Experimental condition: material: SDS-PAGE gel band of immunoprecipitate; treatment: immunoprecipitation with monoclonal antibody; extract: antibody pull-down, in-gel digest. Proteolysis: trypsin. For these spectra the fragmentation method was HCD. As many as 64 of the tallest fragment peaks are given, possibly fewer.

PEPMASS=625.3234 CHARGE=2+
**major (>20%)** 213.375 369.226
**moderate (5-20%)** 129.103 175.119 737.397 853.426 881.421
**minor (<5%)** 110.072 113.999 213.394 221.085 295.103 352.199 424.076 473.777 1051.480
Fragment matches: 175.119 = y1, 352.199 = y3-NH3, 369.226 = y3, 737.397 = y7, 853.426 = a11, 881.421 = b11
Candidate sequences:
1) GGGGGARPAAEPPR [toss-up]
Precursor neutral mass: 1248.632 Da